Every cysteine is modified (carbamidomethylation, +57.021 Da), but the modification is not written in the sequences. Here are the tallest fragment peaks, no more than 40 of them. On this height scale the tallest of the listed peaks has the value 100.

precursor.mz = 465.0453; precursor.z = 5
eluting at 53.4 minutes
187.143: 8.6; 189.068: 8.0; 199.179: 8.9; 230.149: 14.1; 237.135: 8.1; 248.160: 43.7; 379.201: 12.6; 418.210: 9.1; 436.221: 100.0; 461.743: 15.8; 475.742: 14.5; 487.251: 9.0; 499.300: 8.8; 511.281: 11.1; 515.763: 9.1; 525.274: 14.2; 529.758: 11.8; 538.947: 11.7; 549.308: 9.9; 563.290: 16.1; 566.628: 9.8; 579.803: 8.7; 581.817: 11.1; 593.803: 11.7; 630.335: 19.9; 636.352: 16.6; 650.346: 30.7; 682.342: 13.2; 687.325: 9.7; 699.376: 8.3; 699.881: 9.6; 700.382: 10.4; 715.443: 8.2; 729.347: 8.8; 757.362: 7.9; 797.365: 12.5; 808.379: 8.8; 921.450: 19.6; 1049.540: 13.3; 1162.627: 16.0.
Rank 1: IKADRDNHVLHVTDTGIGMTK
Certainty: near certain, 99%
Calculated mass: 2320.1958 Da
Precursor error: -2.4 ppm
Protein match: HSP90B (MEDL_30204, A0A8S3S5L7)
Protein positions: 138-158
Observed mass: 2320.190 Da
Residues the ladder does not order: I1-D6, N7-H8, T13-D14, T15-G16, T20-K21
What each peak is: y(4) at 436.221; y(2) at 248.160; b(11)++ at 650.346; b(10) at 1162.627; b(8)++ at 475.742; b(9)++ at 525.274; y(2)-H2O at 230.149; b(9) at 1049.540; b(6)-NH3 at 682.342; y(3) at 379.201; b(14)+++ at 538.947; b(10)++ at 581.817; b(12)++ isotope at 700.382; y(5) at 549.308; b(12)++ at 699.881; y(4)-H2O at 418.210; b(6) at 699.376; HV internal at 237.135; GM internal at 189.068

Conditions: Source species: Mytilus edulis. Digestion of the proteins employed trypsin. The instrument in this experiment was Q Exactive.